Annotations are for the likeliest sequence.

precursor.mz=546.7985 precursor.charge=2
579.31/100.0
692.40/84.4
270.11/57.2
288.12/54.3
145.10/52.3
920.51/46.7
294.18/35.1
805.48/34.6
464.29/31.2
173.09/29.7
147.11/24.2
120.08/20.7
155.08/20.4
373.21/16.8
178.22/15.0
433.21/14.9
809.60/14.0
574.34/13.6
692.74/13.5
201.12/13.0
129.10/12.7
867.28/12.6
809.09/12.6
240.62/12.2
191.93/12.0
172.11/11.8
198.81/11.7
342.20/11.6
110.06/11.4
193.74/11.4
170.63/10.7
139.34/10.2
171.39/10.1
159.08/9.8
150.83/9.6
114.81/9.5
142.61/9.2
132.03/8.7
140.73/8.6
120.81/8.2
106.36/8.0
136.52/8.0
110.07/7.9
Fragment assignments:
ion	m/z
immonium F	120.08
y1-H2O	129.10
a2	145.10
y1	147.11
b2-H2O	155.08
b2	173.09
b3-H2O	270.11
b3	288.12
y2	294.18
int. DLI	342.20
int. N(+0.98)GLF	433.21
y4	464.29
y5	579.31
y6	692.40
y7	805.48
y8	920.51
Proposed sequence: ATDLIN(+0.98)GLFK (near certain)
Elemental formula: C50H81N11O16 | Calculated mass: 1091.5863 Da | Precursor mass error: -3.5 ppm | Species: Flavobacterium johnsoniae | Residues whose order the peaks leave open: A1-T2, G7-L8

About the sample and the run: organism=Flavobacterium johnsoniae UW101. Recorded for this sample: strain: UW101; extract: SDS-PAGE gel bands, trypsin digest. Proteolytic enzyme: trypsin. Spectra from Orbitrap Fusion Lumos.